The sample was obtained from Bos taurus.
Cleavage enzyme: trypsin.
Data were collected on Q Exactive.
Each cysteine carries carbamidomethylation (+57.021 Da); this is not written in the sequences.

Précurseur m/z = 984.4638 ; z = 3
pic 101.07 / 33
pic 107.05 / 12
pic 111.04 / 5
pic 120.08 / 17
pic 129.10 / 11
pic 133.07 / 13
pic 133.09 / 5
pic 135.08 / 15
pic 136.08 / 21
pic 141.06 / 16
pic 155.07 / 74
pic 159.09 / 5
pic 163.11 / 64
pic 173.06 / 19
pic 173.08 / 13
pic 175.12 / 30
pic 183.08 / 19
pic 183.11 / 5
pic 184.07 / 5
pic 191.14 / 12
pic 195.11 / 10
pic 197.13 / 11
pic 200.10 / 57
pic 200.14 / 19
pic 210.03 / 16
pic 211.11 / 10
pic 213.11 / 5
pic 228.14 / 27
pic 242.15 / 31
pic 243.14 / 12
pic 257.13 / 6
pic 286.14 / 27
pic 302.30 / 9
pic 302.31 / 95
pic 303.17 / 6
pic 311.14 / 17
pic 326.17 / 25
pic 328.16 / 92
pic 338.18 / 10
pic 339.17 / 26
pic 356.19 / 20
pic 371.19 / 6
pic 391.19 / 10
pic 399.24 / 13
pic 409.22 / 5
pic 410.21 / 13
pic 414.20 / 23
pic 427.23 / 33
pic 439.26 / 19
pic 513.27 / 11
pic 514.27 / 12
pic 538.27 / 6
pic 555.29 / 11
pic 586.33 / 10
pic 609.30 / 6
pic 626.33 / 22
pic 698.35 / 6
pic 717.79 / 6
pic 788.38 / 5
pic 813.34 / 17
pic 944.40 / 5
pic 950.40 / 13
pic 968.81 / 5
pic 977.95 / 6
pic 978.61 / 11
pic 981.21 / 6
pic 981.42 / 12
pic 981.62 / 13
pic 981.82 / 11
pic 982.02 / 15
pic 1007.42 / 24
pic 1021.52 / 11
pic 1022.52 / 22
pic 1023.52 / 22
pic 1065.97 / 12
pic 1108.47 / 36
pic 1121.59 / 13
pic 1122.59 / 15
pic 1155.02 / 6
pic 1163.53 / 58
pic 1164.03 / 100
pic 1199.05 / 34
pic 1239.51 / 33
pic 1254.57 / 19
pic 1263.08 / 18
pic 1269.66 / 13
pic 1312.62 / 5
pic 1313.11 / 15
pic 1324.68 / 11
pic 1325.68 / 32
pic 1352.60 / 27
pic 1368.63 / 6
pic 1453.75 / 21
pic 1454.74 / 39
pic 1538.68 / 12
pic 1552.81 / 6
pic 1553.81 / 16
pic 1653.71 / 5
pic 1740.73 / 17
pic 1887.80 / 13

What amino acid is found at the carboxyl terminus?
Residue: arginine (R).

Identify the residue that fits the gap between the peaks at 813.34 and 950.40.
The two peaks differ by 137.06; this matches histidine (H), residue mass 137.06.

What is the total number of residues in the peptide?
The peptide has 25 residues.

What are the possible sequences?
  AQQVQAPVELFSDWLMTGHACEFMR (confidence 99%)

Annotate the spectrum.
y1 (175.12), y6 (813.34), y7 (950.40), y8 (1007.42), y9 (1108.47), y10 (1239.51), y11 (1352.60), y12 (1538.68), y13 (1653.71), y14 (1740.73), y15 (1887.80), y15++ (944.40), y19++ (1163.53), y20++ (1199.05), y21++ (1263.08), y22++ (1312.62), b2 (200.10), b3 (328.16), b4 (427.23), b5 (555.29), b6 (626.33), y19-NH3++ (1155.02), y21-NH3++ (1254.57), b2-NH3 (183.08), b3-NH3 (311.14), b4-H2O (409.22), b4-NH3 (410.21), b5-NH3 (538.27), b6-NH3 (609.30), a4 (399.24), PVE internal (326.17), QQV internal (356.19), PVEL internal (439.26), PVELF internal (586.33), imm. Q (101.07), imm. F (120.08), imm. W (159.09), y19++ isotope (1164.03), y22++ isotope (1313.11)

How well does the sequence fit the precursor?
Computed m/z 984.4594, giving +4.4 ppm error.

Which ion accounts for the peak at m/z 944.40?
m/z 944.40: y15++, the last 15 residues (FSDWLMTGHACEFMR), charge 2+.

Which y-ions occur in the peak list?
y1, y6, y7, y8, y9, y10, y11, y12, y13, y14, y15, y19, y20, y21 and y22.